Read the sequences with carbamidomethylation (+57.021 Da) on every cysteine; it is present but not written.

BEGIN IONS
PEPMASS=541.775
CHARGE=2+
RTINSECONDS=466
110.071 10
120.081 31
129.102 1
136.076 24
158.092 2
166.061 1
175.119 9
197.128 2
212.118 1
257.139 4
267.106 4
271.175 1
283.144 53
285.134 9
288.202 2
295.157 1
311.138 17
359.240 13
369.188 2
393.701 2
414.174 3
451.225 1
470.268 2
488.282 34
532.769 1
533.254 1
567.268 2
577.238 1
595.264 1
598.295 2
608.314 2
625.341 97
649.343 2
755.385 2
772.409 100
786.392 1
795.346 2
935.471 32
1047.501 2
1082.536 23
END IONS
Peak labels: 175.119 -> y1 +R | 288.202 -> y2 +L | 359.240 -> y3 +A | 488.282 -> y4 +E | 625.341 -> y5 +H | 772.409 -> y6 +F | 935.471 -> y7 +Y | 311.138 -> b2 +FY | 595.264 -> b4 +FH | 795.346 -> b6 +EA | 158.092 -> y1-NH3 | 271.175 -> y2-NH3 | 470.268 -> y4-H2O | 608.314 -> y5-NH3 | 755.385 -> y6-NH3 | 283.144 -> a2 | 567.268 -> a4 | 532.769 -> p-H2O^2+ | 1082.536 -> p | 257.139 -> int FH-CO | 267.106 -> int HE | 285.134 -> int FH | 414.174 -> int FHE | 451.225 -> int HEAL | 577.238 -> int YFHE | 110.071 -> Imm-H | 120.081 -> Imm-F | 136.076 -> Imm-Y
Proposed peptide: FYFHEALR
Assignment confidence: near certain
PTMs: none | Chemical formula: C53H71N13O12 | Measured neutral mass: 1081.535 Da | Residues whose order the peaks leave open: none

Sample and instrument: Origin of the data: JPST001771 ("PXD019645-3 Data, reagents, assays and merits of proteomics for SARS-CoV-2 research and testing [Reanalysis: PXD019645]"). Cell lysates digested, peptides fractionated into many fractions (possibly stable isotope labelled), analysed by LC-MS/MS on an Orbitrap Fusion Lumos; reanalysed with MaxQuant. Sample conditions: material: cells. Enzymatic digestion was performed using trypsin. Instrument of acquisition: Orbitrap Fusion Lumos.